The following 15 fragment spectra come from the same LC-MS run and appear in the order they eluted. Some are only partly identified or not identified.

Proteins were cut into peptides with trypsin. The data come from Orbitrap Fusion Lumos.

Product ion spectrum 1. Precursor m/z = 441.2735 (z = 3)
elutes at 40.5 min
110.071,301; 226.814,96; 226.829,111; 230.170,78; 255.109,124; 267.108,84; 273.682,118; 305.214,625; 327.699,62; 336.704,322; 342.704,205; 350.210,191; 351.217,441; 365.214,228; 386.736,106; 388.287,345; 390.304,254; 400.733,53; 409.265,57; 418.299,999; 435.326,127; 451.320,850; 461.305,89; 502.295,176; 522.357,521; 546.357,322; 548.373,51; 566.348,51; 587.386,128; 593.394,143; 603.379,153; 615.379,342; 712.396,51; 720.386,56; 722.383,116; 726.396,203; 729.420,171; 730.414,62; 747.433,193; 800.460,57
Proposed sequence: (+304.21)-IQGS(-18.01)GAAK(+304.21) (probable, 90%)
Peak assignments:
110.071,301 <?>; 226.814,96 <?>; 226.829,111 <?>; 230.170,78 <?>; 255.109,124 <internal QGS(-18.01)>; 267.108,84 <?>; 273.682,118 <?>; 305.214,625 <tag ion>; 327.699,62 <?>; 336.704,322 <?>; 342.704,205 <?>; 350.210,191 <?>; 351.217,441 <y5-H2O++>; 365.214,228 <?>; 386.736,106 <?>; 388.287,345 <?>; 390.304,254 <a1+>; 400.733,53 <?>; 409.265,57 <?>; 418.299,999 <b1+>; 435.326,127 <?>; 451.320,850 <y1+>; 461.305,89 <?>; 502.295,176 <?>; 522.357,521 <y2+>; 546.357,322 <b2+>; 548.373,51 <?>; 566.348,51 <?>; 587.386,128 <?>; 593.394,143 <y3+>; 603.379,153 <b3+>; 615.379,342 <?>; 712.396,51 <b5-NH3+>; 720.386,56 <?>; 722.383,116 <?>; 726.396,203 <?>; 729.420,171 <b5+>; 730.414,62 <?>; 747.433,193 <?>; 800.460,57 <b6+>

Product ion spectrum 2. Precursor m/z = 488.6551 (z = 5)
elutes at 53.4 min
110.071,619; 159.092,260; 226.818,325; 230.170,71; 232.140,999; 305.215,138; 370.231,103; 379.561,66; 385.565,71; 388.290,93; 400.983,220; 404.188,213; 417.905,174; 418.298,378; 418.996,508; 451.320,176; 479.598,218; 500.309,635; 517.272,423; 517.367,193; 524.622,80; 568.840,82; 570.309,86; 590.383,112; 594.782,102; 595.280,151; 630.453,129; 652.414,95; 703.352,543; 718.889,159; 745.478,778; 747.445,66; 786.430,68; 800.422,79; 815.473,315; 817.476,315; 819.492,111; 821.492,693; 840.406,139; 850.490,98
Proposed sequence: (+304.21)-FK(+304.21)DHN(+0.98)GQYHWINDR (probable, 90%); alternatively (+304.21)-FK(+304.21)DHNGQ(+0.98)YHWINDR (outside chance, 5%)
Peak assignments, taking the likeliest candidate:
110.071,619 <immonium H>; 159.092,260 <immonium W>; 226.818,325 <?>; 230.170,71 <?>; 232.140,999 <?>; 305.215,138 <tag ion>; 370.231,103 <?>; 379.561,66 <b4+++>; 385.565,71 <?>; 388.290,93 <?>; 400.983,220 <?>; 404.188,213 <y3+>; 417.905,174 <b5+++>; 418.298,378 <?>; 418.996,508 <?>; 451.320,176 <?>; 479.598,218 <b7+++>; 500.309,635 <b3++>; 517.272,423 <y4+>; 517.367,193 <?>; 524.622,80 <?>; 568.840,82 <b4++>; 570.309,86 <?>; 590.383,112 <?>; 594.782,102 <y9++>; 595.280,151 <?>; 630.453,129 <?>; 652.414,95 <?>; 703.352,543 <y5+>; 718.889,159 <b7++>; 745.478,778 <?>; 747.445,66 <?>; 786.430,68 <?>; 800.422,79 <b8++>; 815.473,315 <?>; 817.476,315 <?>; 819.492,111 <?>; 821.492,693 <?>; 840.406,139 <y6+>; 850.490,98 <?>

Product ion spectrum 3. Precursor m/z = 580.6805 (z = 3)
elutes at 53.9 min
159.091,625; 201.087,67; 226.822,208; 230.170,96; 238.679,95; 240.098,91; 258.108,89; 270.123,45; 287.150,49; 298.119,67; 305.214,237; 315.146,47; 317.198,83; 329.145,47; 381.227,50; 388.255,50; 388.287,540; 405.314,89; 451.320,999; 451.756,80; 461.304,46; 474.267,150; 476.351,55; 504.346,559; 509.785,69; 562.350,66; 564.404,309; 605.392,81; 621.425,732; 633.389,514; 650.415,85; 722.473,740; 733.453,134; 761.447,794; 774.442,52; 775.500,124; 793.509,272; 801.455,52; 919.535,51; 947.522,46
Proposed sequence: K(+304.21)AEQWATGLK(+304.21) (probable, 95%)
Peak assignments:
159.091,625 <immonium W>; 201.087,67 <internal AE>; 226.822,208 <?>; 230.170,96 <?>; 238.679,95 <?>; 240.098,91 <internal EQ-H2O>; 258.108,89 <internal EQ>; 270.123,45 <?>; 287.150,49 <internal QW-CO>; 298.119,67 <?>; 305.214,237 <tag ion>; 315.146,47 <internal QW>; 317.198,83 <b3++>; 329.145,47 <internal AEQ>; 381.227,50 <b4++>; 388.255,50 <y5-H2O++>; 388.287,540 <?>; 405.314,89 <a1+>; 451.320,999 <y1+>; 451.756,80 <?>; 461.304,46 <?>; 474.267,150 <b5++>; 476.351,55 <a2+>; 504.346,559 <b2+>; 509.785,69 <b6++>; 562.350,66 <?>; 564.404,309 <y2+>; 605.392,81 <a3+>; 621.425,732 <y3+>; 633.389,514 <b3+>; 650.415,85 <?>; 722.473,740 <y4+>; 733.453,134 <a4+>; 761.447,794 <b4+>; 774.442,52 <?>; 775.500,124 <y5-H2O+>; 793.509,272 <y5+>; 801.455,52 <?>; 919.535,51 <a5+>; 947.522,46 <b5+>

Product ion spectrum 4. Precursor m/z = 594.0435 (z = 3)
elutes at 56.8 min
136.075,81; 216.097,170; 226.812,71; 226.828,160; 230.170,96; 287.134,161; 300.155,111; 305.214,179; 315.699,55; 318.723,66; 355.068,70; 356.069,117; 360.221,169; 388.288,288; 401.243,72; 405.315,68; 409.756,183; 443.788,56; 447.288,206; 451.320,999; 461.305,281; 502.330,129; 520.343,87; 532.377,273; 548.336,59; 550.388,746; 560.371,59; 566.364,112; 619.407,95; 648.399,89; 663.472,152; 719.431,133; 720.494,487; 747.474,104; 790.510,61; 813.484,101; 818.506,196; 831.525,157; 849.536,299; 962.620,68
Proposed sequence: VK(+304.21)SQAIEGLVK(+304.21) (secure, 99%)
Peak assignments:
136.075,81 <?>; 216.097,170 <internal SQ>; 226.812,71 <?>; 226.828,160 <?>; 230.170,96 <?>; 287.134,161 <internal SQA>; 300.155,111 <internal IEG>; 305.214,179 <tag ion>; 315.699,55 <?>; 318.723,66 <?>; 355.068,70 <?>; 356.069,117 <?>; 360.221,169 <?>; 388.288,288 <?>; 401.243,72 <b5-NH3++>; 405.315,68 <?>; 409.756,183 <b5++>; 443.788,56 <?>; 447.288,206 <?>; 451.320,999 <y1+>; 461.305,281 <?>; 502.330,129 <internal K(+304.21)S-H2O>; 520.343,87 <internal K(+304.21)S>; 532.377,273 <b2+>; 548.336,59 <?>; 550.388,746 <y2+>; 560.371,59 <?>; 566.364,112 <?>; 619.407,95 <b3+>; 648.399,89 <internal K(+304.21)SQ>; 663.472,152 <y3+>; 719.431,133 <?>; 720.494,487 <y4+>; 747.474,104 <b4+>; 790.510,61 <a5+>; 813.484,101 <?>; 818.506,196 <b5+>; 831.525,157 <y5-H2O+>; 849.536,299 <y5+>; 962.620,68 <y6+>

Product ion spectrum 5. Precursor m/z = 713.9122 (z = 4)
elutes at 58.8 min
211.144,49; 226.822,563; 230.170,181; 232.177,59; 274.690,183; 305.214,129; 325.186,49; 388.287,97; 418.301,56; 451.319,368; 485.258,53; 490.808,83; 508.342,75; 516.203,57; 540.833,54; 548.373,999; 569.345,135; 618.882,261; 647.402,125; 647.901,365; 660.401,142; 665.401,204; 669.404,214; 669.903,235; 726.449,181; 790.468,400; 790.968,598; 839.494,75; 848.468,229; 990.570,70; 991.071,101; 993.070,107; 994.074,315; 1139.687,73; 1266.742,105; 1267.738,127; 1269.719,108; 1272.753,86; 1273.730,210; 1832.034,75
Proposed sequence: (+304.21)-GK(+304.21)AN(+0.98)TGVTLEPINSQNAPK(+304.21) (uncertain, 45%); alternatively none of these (uncertain, 55%)
Peak assignments:
211.144,49 <?>; 226.822,563 <?>; 230.170,181 <?>; 232.177,59 <?>; 274.690,183 <y2++>; 305.214,129 <?>; 325.186,49 <?>; 388.287,97 <?>; 418.301,56 <?>; 451.319,368 <y1+>; 485.258,53 <?>; 490.808,83 <b4++>; 508.342,75 <?>; 516.203,57 <?>; 540.833,54 <?>; 548.373,999 <y2+>; 569.345,135 <?>; 618.882,261 <?>; 647.402,125 <?>; 647.901,365 <?>; 660.401,142 <?>; 665.401,204 <?>; 669.404,214 <?>; 669.903,235 <b8++>; 726.449,181 <b9++>; 790.468,400 <?>; 790.968,598 <b10++>; 839.494,75 <b11++>; 848.468,229 <?>; 990.570,70 <?>; 991.071,101 <?>; 993.070,107 <?>; 994.074,315 <?>; 1139.687,73 <?>; 1266.742,105 <?>; 1267.738,127 <?>; 1269.719,108 <?>; 1272.753,86 <y9+>; 1273.730,210 <?>; 1832.034,75 <?>

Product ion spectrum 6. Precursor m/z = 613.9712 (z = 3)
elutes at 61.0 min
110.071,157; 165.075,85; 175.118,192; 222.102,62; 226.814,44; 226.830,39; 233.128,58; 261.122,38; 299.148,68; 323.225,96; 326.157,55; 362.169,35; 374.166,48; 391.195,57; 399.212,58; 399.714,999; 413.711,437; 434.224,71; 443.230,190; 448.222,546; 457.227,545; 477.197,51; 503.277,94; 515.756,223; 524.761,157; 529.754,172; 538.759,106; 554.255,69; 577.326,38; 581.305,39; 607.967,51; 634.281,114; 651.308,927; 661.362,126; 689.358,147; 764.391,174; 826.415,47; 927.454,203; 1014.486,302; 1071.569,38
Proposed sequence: (+304.21)-Q(-17.03)SWHSYIPYTDR (favoured, 75%); alternatively none of these (outside chance, 25%)
Peak assignments:
110.071,157 <immonium H>; 165.075,85 <?>; 175.118,192 <y1+>; 222.102,62 <?>; 226.814,44 <?>; 226.830,39 <?>; 233.128,58 <internal PY-CO>; 261.122,38 <internal PY>; 299.148,68 <?>; 323.225,96 <?>; 326.157,55 <y5++>; 362.169,35 <internal PYT>; 374.166,48 <y3-NH3+>; 391.195,57 <y3+>; 399.212,58 <?>; 399.714,999 <?>; 413.711,437 <b4++>; 434.224,71 <?>; 443.230,190 <?>; 448.222,546 <b5-H2O++>; 457.227,545 <b5++>; 477.197,51 <internal PYTD>; 503.277,94 <b2+>; 515.756,223 <?>; 524.761,157 <?>; 529.754,172 <b6-H2O++>; 538.759,106 <b6++>; 554.255,69 <y4+>; 577.326,38 <?>; 581.305,39 <?>; 607.967,51 <precursor-H2O+++>; 634.281,114 <y5-NH3+>; 651.308,927 <y5+>; 661.362,126 <a3+>; 689.358,147 <b3+>; 764.391,174 <y6+>; 826.415,47 <b4+>; 927.454,203 <y7+>; 1014.486,302 <y8+>; 1071.569,38 <?>

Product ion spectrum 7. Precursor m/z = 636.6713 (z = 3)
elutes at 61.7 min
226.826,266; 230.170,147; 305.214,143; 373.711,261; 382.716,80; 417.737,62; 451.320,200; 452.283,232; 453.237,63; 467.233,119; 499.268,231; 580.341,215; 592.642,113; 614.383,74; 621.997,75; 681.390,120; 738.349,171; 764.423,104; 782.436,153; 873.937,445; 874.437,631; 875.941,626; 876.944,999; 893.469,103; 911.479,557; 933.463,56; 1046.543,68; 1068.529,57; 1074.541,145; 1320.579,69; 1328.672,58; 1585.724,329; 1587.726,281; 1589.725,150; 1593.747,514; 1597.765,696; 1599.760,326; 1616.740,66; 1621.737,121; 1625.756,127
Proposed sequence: no peptide assigned

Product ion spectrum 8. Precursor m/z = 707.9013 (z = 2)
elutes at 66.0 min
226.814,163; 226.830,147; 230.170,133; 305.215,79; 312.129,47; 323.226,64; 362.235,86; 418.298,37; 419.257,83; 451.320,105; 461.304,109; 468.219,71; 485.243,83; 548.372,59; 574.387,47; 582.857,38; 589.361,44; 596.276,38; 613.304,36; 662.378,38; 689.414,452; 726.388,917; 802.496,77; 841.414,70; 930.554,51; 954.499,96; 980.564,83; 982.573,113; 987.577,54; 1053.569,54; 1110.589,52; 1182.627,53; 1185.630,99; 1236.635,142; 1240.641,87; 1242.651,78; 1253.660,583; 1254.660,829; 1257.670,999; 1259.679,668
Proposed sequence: (+304.21)-GVLDLQGVN(-17.03)GR (favoured, 70%); alternatively none of these (outside chance, 30%)
Peak assignments:
226.814,163 <?>; 226.830,147 <?>; 230.170,133 <?>; 305.215,79 <tag ion>; 312.129,47 <y3-NH3+>; 323.226,64 <?>; 362.235,86 <b1+>; 418.298,37 <?>; 419.257,83 <?>; 451.320,105 <?>; 461.304,109 <b2+>; 468.219,71 <y5-NH3+>; 485.243,83 <y5+>; 548.372,59 <?>; 574.387,47 <b3+>; 582.857,38 <?>; 589.361,44 <?>; 596.276,38 <y6-NH3+>; 613.304,36 <y6+>; 662.378,38 <?>; 689.414,452 <b4+>; 726.388,917 <y7+>; 802.496,77 <b5+>; 841.414,70 <y8+>; 930.554,51 <b6+>; 954.499,96 <y9+>; 980.564,83 <?>; 982.573,113 <?>; 987.577,54 <b7+>; 1053.569,54 <y10+>; 1110.589,52 <?>; 1182.627,53 <?>; 1185.630,99 <?>; 1236.635,142 <?>; 1240.641,87 <?>; 1242.651,78 <?>; 1253.660,583 <?>; 1254.660,829 <?>; 1257.670,999 <?>; 1259.679,668 <?>

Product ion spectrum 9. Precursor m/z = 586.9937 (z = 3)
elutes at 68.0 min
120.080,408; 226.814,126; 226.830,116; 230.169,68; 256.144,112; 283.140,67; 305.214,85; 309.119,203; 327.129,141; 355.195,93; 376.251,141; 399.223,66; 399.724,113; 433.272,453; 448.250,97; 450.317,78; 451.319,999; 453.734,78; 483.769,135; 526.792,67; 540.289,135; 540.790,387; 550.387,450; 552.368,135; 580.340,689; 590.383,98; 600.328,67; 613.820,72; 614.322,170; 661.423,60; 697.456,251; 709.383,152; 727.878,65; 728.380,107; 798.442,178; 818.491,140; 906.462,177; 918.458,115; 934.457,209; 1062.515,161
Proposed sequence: (+304.21)-AGFEN(-17.03)GAQFVK(+304.21) (favoured, 70%); alternatively none of these (outside chance, 30%)
Peak assignments:
120.080,408 <immonium F>; 226.814,126 <?>; 226.830,116 <?>; 230.169,68 <?>; 256.144,112 <?>; 283.140,67 <?>; 305.214,85 <tag ion>; 309.119,203 <?>; 327.129,141 <?>; 355.195,93 <?>; 376.251,141 <b1+>; 399.223,66 <?>; 399.724,113 <?>; 433.272,453 <b2+>; 448.250,97 <?>; 450.317,78 <?>; 451.319,999 <y1+>; 453.734,78 <?>; 483.769,135 <?>; 526.792,67 <?>; 540.289,135 <?>; 540.790,387 <?>; 550.387,450 <y2+>; 552.368,135 <?>; 580.340,689 <b3+>; 590.383,98 <?>; 600.328,67 <?>; 613.820,72 <?>; 614.322,170 <?>; 661.423,60 <?>; 697.456,251 <y3+>; 709.383,152 <b4+>; 727.878,65 <?>; 728.380,107 <?>; 798.442,178 <?>; 818.491,140 <?>; 906.462,177 <a7+>; 918.458,115 <?>; 934.457,209 <b7+>; 1062.515,161 <b8+>

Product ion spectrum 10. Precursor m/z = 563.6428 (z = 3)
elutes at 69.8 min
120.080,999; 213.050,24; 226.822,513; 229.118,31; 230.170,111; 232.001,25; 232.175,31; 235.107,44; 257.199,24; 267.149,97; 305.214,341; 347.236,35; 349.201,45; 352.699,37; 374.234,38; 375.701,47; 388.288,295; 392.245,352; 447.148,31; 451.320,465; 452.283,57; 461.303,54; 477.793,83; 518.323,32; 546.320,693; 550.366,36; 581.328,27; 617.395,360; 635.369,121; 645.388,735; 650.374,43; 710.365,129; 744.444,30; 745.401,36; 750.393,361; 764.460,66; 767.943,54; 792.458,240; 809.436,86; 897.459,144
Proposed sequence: (+304.21)-SPGVFFDSD(-18.01)K(+304.21) (uncertain, 55%); alternatively (+304.21)-SPGVFFDS(-18.01)DK(+304.21) (outside chance, 35%)
Peak assignments, taking the likeliest candidate:
120.080,999 <immonium F>; 213.050,24 <?>; 226.822,513 <?>; 229.118,31 <?>; 230.170,111 <?>; 232.001,25 <?>; 232.175,31 <?>; 235.107,44 <?>; 257.199,24 <?>; 267.149,97 <?>; 305.214,341 <tag ion>; 347.236,35 <?>; 349.201,45 <?>; 352.699,37 <?>; 374.234,38 <?>; 375.701,47 <y4++>; 388.288,295 <?>; 392.245,352 <b1+>; 447.148,31 <internal FDSD(-18.01)>; 451.320,465 <y1+>; 452.283,57 <?>; 461.303,54 <a2+>; 477.793,83 <?>; 518.323,32 <a3+>; 546.320,693 <b3+>; 550.366,36 <?>; 581.328,27 <?>; 617.395,360 <a4+>; 635.369,121 <y3+>; 645.388,735 <b4+>; 650.374,43 <?>; 710.365,129 <?>; 744.444,30 <?>; 745.401,36 <?>; 750.393,361 <y4+>; 764.460,66 <a5+>; 767.943,54 <?>; 792.458,240 <b5+>; 809.436,86 <?>; 897.459,144 <y5+>

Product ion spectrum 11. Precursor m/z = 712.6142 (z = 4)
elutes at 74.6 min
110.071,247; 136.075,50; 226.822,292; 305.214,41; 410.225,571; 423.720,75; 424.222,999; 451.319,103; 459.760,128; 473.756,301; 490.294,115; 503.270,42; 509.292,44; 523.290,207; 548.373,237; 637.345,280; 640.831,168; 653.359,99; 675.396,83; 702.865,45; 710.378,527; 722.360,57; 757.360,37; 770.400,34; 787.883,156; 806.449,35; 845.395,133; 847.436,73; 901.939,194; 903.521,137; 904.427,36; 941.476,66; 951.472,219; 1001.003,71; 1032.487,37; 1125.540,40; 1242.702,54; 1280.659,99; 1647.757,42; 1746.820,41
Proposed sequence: (+304.21)-GQYGHVVIDMYPLEPGSNPK(+304.21) + a potassium ion in place of a proton (+37.956 Da) (site open) (probable, 90%)
Peak assignments:
110.071,247 <immonium H>; 136.075,50 <immonium Y>; 226.822,292 <?>; 305.214,41 <tag ion>; 410.225,571 <?>; 423.720,75 <?>; 424.222,999 <b5++>; 451.319,103 <y1+>; 459.760,128 <?>; 473.756,301 <b6++>; 490.294,115 <b2+>; 503.270,42 <?>; 509.292,44 <?>; 523.290,207 <b7++>; 548.373,237 <y2+>; 637.345,280 <b9++>; 640.831,168 <y9++>; 653.359,99 <b3+>; 675.396,83 <?>; 702.865,45 <b10++>; 710.378,527 <b4+>; 722.360,57 <y10++>; 757.360,37 <?>; 770.400,34 <?>; 787.883,156 <y11++>; 806.449,35 <?>; 845.395,133 <y12++>; 847.436,73 <b5+>; 901.939,194 <y13++>; 903.521,137 <y6+>; 904.427,36 <?>; 941.476,66 <?>; 951.472,219 <y14++>; 1001.003,71 <y15++>; 1032.487,37 <?>; 1125.540,40 <?>; 1242.702,54 <?>; 1280.659,99 <y9+>; 1647.757,42 <?>; 1746.820,41 <?>

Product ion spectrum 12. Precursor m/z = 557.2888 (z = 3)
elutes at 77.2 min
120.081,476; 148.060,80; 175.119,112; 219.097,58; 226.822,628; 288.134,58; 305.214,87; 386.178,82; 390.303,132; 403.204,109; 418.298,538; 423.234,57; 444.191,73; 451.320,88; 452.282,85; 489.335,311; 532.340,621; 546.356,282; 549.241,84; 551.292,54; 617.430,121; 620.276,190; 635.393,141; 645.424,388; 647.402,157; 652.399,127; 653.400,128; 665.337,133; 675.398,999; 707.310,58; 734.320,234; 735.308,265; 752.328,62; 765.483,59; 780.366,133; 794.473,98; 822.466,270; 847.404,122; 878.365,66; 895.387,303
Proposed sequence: unknown

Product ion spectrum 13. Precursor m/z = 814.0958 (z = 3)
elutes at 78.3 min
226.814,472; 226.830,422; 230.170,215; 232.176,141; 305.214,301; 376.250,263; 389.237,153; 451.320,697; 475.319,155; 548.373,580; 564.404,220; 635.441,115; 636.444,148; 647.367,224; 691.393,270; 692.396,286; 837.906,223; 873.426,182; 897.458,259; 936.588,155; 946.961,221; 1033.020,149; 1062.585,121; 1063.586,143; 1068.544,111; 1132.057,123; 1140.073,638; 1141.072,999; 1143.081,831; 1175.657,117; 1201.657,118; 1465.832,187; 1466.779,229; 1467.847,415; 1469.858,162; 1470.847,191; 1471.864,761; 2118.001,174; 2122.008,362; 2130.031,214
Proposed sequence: (+304.21)-AVGDSLEAQQYGIAFPK(+304.21) with a potassium ion in place of a proton (+37.956 Da); the site is not settled (uncertain, 40%); alternatively none of these (uncertain, 60%)
Peak assignments:
226.814,472 <?>; 226.830,422 <?>; 230.170,215 <?>; 232.176,141 <?>; 305.214,301 <tag ion>; 376.250,263 <b1+>; 389.237,153 <?>; 451.320,697 <y1+>; 475.319,155 <b2+>; 548.373,580 <y2+>; 564.404,220 <?>; 635.441,115 <?>; 636.444,148 <?>; 647.367,224 <b4+>; 691.393,270 <?>; 692.396,286 <?>; 837.906,223 <?>; 873.426,182 <?>; 897.458,259 <y13++>; 936.588,155 <y6+>; 946.961,221 <?>; 1033.020,149 <y16++>; 1062.585,121 <?>; 1063.586,143 <?>; 1068.544,111 <?>; 1132.057,123 <?>; 1140.073,638 <?>; 1141.072,999 <?>; 1143.081,831 <?>; 1175.657,117 <?>; 1201.657,118 <?>; 1465.832,187 <?>; 1466.779,229 <?>; 1467.847,415 <?>; 1469.858,162 <?>; 1470.847,191 <?>; 1471.864,761 <?>; 2118.001,174 <?>; 2122.008,362 <?>; 2130.031,214 <?>

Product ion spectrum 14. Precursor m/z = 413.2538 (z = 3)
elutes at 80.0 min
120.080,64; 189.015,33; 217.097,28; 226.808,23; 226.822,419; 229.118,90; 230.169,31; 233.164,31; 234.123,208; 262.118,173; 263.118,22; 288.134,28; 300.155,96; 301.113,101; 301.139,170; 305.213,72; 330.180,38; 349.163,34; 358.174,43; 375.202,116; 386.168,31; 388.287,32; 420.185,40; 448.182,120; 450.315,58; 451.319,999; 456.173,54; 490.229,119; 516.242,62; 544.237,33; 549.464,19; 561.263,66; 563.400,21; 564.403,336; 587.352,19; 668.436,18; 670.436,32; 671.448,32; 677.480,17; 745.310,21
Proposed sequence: NFIDAIIK(+304.21) (secure, 99%)
Peak assignments:
120.080,64 <immonium F>; 189.015,33 <?>; 217.097,28 <?>; 226.808,23 <?>; 226.822,419 <?>; 229.118,90 <internal ID>; 230.169,31 <?>; 233.164,31 <?>; 234.123,208 <a2+>; 262.118,173 <b2+>; 263.118,22 <?>; 288.134,28 <?>; 300.155,96 <internal IDA>; 301.113,101 <?>; 301.139,170 <?>; 305.213,72 <tag ion>; 330.180,38 <?>; 349.163,34 <?>; 358.174,43 <b3-NH3+>; 375.202,116 <b3+>; 386.168,31 <?>; 388.287,32 <?>; 420.185,40 <?>; 448.182,120 <?>; 450.315,58 <?>; 451.319,999 <y1+>; 456.173,54 <?>; 490.229,119 <b4+>; 516.242,62 <?>; 544.237,33 <b5-NH3+>; 549.464,19 <?>; 561.263,66 <b5+>; 563.400,21 <?>; 564.403,336 <y2+>; 587.352,19 <?>; 668.436,18 <?>; 670.436,32 <?>; 671.448,32 <?>; 677.480,17 <y3+>; 745.310,21 <?>

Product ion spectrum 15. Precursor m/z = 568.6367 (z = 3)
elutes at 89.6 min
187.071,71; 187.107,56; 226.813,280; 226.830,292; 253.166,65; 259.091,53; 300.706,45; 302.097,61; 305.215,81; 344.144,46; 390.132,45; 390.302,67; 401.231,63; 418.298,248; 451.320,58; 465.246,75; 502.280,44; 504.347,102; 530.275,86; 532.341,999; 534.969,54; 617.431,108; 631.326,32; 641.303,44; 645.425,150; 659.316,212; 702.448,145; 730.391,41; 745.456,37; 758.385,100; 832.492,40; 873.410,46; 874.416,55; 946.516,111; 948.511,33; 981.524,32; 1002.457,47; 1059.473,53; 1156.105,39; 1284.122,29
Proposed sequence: unknown